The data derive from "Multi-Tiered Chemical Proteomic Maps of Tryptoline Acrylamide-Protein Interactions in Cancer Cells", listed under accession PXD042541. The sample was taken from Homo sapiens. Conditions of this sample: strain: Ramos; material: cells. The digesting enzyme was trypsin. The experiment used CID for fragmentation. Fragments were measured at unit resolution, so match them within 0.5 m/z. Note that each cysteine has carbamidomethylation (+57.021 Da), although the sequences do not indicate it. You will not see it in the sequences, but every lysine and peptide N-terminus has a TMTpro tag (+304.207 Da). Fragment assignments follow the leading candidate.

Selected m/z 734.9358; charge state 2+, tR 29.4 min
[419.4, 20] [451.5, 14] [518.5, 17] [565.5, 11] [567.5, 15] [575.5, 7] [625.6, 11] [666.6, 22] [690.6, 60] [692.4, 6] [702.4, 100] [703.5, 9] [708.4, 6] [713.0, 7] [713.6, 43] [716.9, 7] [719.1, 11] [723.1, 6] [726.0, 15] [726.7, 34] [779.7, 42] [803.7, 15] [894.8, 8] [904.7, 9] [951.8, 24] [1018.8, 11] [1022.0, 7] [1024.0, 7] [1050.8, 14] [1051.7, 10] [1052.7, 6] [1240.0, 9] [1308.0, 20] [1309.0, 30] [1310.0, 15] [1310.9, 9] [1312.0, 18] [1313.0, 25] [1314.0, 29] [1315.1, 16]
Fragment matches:
451.5 → y1
565.5 → y2
666.6 → y3
779.7 → y4
894.8 → y5
951.8 → y6
1050.8 → y7
419.4 → b1
518.5 → b2
575.5 → b3
690.6 → b4
803.7 → b5
904.7 → b6
1018.8 → b7
726.0 → precursor-H2O++
1051.7 → y7 isotope
Peptide matches:
1) NVGDITNK (prob. 99%)
Modified residues: only the fixed ones; Monoisotopic mass: 1467.8542 Da; Precursor mass error: +1.9 ppm; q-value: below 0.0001; Species: Homo sapiens; Order not fixed by the main ion series: none